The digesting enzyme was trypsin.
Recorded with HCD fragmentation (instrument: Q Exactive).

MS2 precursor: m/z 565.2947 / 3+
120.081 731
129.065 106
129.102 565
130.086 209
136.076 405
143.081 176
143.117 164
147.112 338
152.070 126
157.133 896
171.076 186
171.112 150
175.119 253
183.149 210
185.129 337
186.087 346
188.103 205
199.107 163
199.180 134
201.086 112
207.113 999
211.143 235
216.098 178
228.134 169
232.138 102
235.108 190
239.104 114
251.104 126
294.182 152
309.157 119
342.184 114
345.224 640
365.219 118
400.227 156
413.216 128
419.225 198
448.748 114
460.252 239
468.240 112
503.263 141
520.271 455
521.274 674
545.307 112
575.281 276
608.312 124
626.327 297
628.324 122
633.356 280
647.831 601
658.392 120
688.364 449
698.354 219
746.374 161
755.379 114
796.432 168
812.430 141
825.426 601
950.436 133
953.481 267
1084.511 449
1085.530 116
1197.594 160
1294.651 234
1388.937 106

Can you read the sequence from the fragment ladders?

Precursor: m/z 565.2947; charge: 3+; neutral mass: 1692.862 Da.

y series, read from the C-terminus, beginning at water plus a proton (19.018):
y1 175.119: +156.101 = R
y2 232.138: +57.019 = G
y3 345.224: +113.086 = L/I
y4 460.252: +115.028 = D
y5 575.281: +115.029 = D
y6 688.364: +113.083 = L/I
y7 825.426: +137.062 = H
y8 953.481: +128.055 = Q
y9 1084.511: +131.030 = M
y10 1197.594: +113.083 = L/I
y11 1294.651: +97.057 = P
From the final y ion to the whole peptide (MH+): 399.22 = a stretch of undetermined residues

Series: b; read from: N-terminus; start: a proton (1.007):
b2 185.129: +184.122 = perhaps A + L/I (order unknown)
b4 400.227: +215.098 = perhaps N + T, or Q + S (order unknown)

That gives (184.122 Da)(215.098 Da)PLMQHLDDLGR; these steps do not settle the rest. I and L are not distinguished.

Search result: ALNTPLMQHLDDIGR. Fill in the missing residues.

184.122 = AL (calculated 184.121)
215.098 = NT (calculated 215.091)
Whole peptide: calculated 1692.862 Da, measured 1692.862.

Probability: 99%
Fragment matches: 157.13: a2 | 175.12: y1 | 185.13: b2 | 232.14: y2 | 342.18: int(PLM) | 345.22: y3 | 400.23: b4 | 413.22: y7++ | 460.25: y4 | 468.24: y8-H2O++ | 575.28: y5 | 647.83: y11++ | 688.36: y6 | 698.35: y12++ | 746.37: y13-H2O++ | 755.38: y13++ | 825.43: y7 | 953.48: y8 | 1084.51: y9 | 1197.59: y10 | 1294.65: y11